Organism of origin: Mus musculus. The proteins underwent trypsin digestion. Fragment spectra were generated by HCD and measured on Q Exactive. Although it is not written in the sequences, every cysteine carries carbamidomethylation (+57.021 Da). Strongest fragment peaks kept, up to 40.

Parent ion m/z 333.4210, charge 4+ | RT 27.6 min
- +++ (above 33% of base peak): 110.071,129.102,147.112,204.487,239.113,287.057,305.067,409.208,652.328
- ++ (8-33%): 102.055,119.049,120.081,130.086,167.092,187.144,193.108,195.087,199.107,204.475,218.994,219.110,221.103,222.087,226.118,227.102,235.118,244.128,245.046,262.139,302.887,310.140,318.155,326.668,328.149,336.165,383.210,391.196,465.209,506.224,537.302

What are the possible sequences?
1) THPETLDKFDK: almost certain

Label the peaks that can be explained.
129.102  y1-H2O
239.113  b2
110.071  H immonium
409.208  y3
147.112  y1
652.328  y5
130.086  y1-NH3
262.139  y2
221.103  b2-H2O
244.128  y2-H2O
120.081  F immonium
326.668  y5^2
465.209  b4
537.302  y4
199.107  int(PE-CO)
391.196  y3-H2O
227.102  int(PE)
383.210  y6^2
235.118  int(HP)
506.224  int(DKFD)
336.165  b3
310.140  int(PET-H2O)
102.055  E immonium
328.149  int(PET)
318.155  b3-H2O

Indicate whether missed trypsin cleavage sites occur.
The count is 1, after K8.

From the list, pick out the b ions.
b2, b3 and b4.

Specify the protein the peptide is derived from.
Myoglobin (Mb, P04247), residues 36 to 46.

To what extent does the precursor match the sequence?
From the calculated m/z, 333.4214, an error of -1.2 ppm follows.